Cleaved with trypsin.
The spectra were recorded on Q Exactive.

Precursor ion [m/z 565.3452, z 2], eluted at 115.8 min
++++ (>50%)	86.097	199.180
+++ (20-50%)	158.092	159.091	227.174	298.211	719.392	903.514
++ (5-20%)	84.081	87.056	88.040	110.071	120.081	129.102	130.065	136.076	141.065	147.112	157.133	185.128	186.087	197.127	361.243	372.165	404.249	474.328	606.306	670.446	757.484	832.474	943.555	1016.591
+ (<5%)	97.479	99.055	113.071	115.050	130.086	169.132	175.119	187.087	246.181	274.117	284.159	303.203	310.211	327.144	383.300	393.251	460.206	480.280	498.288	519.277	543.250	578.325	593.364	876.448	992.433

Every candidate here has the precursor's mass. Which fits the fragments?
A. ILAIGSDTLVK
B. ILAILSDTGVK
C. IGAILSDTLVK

B, that is, ILAILSDTGVK. Matched b and y fragment ions: 8 for A, 12 for B and 3 for C.

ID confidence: 99%
Peak labels: imm(K-NH3) = 84.081; imm(L/I) = 86.097; imm(D) = 88.040; y1-H2O = 129.102; y1-NH3 = 130.086; y1 = 147.112; int(LA-CO) = 157.133; int(LA) = 185.128; a2 = 199.180; b2 = 227.174; y2 = 246.181; b3 = 298.211; y3 = 303.203; y4 = 404.249; y5 = 519.277; y6 = 606.306; y7 = 719.392; y8 = 832.474; y9 = 903.514; y10 = 1016.591